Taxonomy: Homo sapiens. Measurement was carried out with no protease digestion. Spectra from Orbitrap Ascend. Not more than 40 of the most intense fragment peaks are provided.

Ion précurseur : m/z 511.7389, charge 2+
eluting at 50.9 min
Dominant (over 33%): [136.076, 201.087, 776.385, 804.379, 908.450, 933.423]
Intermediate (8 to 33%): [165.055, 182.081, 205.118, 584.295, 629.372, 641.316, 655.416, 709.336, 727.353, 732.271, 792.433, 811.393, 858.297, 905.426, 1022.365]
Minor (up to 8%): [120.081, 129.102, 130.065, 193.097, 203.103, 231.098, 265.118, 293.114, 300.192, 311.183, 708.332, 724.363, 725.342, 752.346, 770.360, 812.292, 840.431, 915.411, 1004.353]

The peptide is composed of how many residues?
9 residues in total.

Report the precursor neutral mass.
1021.463 Da. Working: subtract the proton mass 1.00728 from the m/z, then multiply by 2.

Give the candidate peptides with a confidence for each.
  GPRWSGYEA: 98%

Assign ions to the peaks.
imm. Y at 136.076, y2-H2O at 201.087, int. YE-CO at 265.118, int. YE at 293.114, b3 at 311.183, b5 at 584.295, b6 at 641.316, a7 at 776.385, b7 at 804.379, a8 at 905.426, b8-H2O at 915.411, b8 at 933.423

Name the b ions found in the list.
b3, b5, b6, b7 and b8.

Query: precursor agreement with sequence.
Taking 511.7381 as the calculated m/z, the error equals +1.5 ppm.

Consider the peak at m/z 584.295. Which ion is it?
That peak, m/z 584.295, is b5: the first 5 residues (GPRWS), charge 1+.

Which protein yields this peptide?
Protein mono-ADP-ribosyltransferase PARP14 (PARP14, Q460N5), residues 882 to 890.